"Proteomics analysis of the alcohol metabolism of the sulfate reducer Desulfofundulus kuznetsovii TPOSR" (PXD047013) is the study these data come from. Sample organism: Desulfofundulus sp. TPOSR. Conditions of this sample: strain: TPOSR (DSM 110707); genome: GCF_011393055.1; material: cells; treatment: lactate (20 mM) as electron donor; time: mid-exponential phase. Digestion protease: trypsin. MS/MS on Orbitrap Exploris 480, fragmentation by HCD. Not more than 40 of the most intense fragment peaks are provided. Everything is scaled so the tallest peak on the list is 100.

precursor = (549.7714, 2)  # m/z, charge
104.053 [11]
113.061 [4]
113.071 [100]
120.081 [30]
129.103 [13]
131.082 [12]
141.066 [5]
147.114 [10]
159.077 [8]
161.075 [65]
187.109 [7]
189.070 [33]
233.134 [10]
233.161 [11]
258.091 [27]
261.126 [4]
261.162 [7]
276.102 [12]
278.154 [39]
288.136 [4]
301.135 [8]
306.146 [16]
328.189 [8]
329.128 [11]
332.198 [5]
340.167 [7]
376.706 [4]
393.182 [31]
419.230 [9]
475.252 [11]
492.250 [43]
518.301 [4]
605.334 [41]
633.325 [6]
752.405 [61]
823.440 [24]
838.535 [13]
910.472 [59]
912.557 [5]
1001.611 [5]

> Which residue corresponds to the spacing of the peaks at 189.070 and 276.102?
The step is 87.032; serine (S) has residue mass 87.032 and matches it.

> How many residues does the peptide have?
Residue count: 10.

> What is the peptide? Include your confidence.
* GMSAFIVDMK (confidence 99%)

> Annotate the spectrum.
104.05 = imm M, 120.08 = imm F, 129.10 = y_1-H2O+, 131.08 = int SA-CO, 141.07 = int SA-H2O, 147.11 = y_1+, 159.08 = int SA, 161.08 = a_2+, 189.07 = b_2+, 258.09 = b_3-H2O+, 261.13 = y_2-NH3+, 261.16 = int FI, 276.10 = b_3+, 278.15 = y_2+, 288.14 = int SAF-H2O, 306.15 = int SAF, 328.19 = int IVD, 329.13 = b_4-H2O+, 332.20 = int AFI, 376.71 = y_6++, 393.18 = y_3+, 419.23 = int SAFI, 492.25 = y_4+, 605.33 = y_5+, 752.41 = y_6+, 823.44 = y_7+, 910.47 = y_8+

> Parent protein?
Acyl-CoA dehydrogenase (GFC01_05690, A0A6N7IPD0, Desulfofundulus thermobenzoicus), residues 180 to 189.

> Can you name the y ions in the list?
y1, y2, y3, y4, y5, y6, y7 and y8.